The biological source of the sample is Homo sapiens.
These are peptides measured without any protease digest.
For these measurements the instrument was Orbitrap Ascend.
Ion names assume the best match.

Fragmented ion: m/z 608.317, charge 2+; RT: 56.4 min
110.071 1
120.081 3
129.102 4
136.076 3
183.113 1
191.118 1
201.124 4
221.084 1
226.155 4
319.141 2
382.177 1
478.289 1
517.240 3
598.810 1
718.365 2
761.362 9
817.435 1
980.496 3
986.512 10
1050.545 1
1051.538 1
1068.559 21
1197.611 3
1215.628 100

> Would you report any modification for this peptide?
No, there is none to report.

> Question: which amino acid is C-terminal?
Phenylalanine [F].

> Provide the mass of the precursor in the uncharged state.
1214.619 Da = 2 × (m/z − 1.00728).

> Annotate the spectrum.
mz,ion
478.29,y3
1068.56,y8
382.18,b3
1050.55,b8
718.37,y5-NH3
817.44,y6-NH3
980.50,y7-NH3
1051.54,y8-NH3
191.12,a2
1215.63,precursor
120.08,imm. F
136.08,imm. Y

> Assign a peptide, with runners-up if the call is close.
1) FAYVQERRF (99%)

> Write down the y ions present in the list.
y3 and y8.

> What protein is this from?
Serine/threonine/tyrosine-interacting protein (STYX, Q8WUJ0), residues 147 to 155.

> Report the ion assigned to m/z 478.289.
At m/z 478.289 the ion is y3, which denotes the last 3 residues (RRF), charge 1+.

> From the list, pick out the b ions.
b3 and b8.